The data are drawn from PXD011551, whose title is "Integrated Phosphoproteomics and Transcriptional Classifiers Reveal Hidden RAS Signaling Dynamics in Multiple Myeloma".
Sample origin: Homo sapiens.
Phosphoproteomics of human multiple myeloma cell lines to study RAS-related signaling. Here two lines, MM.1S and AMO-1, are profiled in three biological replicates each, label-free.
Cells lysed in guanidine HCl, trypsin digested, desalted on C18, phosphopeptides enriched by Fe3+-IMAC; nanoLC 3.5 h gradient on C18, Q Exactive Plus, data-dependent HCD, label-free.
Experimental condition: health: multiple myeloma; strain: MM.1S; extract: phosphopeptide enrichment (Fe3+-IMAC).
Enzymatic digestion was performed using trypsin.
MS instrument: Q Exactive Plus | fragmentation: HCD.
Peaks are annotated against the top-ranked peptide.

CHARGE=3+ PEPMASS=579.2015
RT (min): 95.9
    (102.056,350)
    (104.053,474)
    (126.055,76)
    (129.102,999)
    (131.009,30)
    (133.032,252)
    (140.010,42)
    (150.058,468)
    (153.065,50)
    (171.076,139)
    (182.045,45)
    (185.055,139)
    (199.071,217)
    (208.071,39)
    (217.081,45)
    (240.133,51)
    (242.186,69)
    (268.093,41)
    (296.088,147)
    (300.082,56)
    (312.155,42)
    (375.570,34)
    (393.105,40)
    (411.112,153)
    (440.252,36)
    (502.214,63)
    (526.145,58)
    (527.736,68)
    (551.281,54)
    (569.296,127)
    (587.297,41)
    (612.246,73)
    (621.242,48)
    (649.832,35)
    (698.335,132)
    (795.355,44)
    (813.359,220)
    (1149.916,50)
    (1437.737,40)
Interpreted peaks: 150.058: y1, 199.071: b2-98, 312.155: b3-98, 440.252: b4-98, 569.296: b5-98, 698.335: b6-98, 813.359: b7-98, 102.056: a1, 217.081: int. ES, 242.186: int. LK, 502.214: int. KEED, 104.053: Imm-M
Proposed peptide: ES(+79.97)LKEEDESDDDNM
Reliability: 55%
Other possibilities: ESLKEEDES(+79.97)DDDNM (confidence 45%)
The site of the modification is ambiguous.
From protein: Proteasome subunit alpha type-3 (PSMA3, P25788); Position in protein: 242-255; Organism: Homo sapiens; Precursor neutral mass: 1734.583 Da